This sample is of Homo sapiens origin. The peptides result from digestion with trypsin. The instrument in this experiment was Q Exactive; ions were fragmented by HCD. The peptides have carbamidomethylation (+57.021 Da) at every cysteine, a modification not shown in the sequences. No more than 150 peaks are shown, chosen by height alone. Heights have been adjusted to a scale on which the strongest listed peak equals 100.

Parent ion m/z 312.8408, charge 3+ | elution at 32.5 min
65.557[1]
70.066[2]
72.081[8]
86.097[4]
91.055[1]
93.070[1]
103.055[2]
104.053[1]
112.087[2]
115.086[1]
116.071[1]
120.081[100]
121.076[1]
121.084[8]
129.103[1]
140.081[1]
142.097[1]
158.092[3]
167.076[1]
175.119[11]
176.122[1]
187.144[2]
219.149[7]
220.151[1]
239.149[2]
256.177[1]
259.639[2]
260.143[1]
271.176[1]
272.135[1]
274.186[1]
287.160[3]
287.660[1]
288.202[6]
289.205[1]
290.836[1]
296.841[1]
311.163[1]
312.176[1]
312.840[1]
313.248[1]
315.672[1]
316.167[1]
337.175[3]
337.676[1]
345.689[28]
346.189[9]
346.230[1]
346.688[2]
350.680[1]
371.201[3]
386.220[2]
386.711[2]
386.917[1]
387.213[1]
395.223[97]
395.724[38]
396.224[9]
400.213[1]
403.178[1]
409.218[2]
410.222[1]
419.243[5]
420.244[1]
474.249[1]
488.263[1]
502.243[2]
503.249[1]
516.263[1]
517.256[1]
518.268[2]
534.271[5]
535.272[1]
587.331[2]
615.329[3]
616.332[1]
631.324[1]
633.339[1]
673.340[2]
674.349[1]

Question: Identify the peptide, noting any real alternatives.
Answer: FVRDMIR - secure, 99%

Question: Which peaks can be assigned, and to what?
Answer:
mz,ion
72.08,imm(V)
86.10,imm(L/I)
104.05,imm(M)
112.09,imm(R-NH3)
120.08,imm(F)
121.08,imm(F) iso1
158.09,y1-NH3+
175.12,y1+
176.12,y1+ iso1
219.15,a2+
220.15,a2+ iso1
256.18,int(VR)
259.64,b4++
260.14,b4++ iso1
271.18,y2-NH3+
272.14,int(RD)
288.20,y2+
289.21,y2+ iso1
312.84,parent+++
337.18,y5-NH3++
337.68,y5-NH3++ iso1
345.69,y5++
346.19,y5++ iso1
346.69,y5++ iso2
371.20,int(VRD)
386.22,b3-NH3+
386.71,y6-NH3++
387.21,y6-NH3++ iso1
395.22,y6++
395.72,y6++ iso1
396.22,y6++ iso2
403.18,int(RDM)
419.24,y3+
420.24,y3+ iso1
502.24,int(VRDM)
503.25,int(VRDM) iso1
516.26,y4-H2O+
518.27,b4+
534.27,y4+
535.27,y4+ iso1
673.34,y5-NH3+
674.35,y5-NH3+ iso1

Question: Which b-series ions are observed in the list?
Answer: b4.

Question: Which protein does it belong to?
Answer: Large ribosomal subunit protein eL36 (RPL36, Q9Y3U8), residues 39 to 45.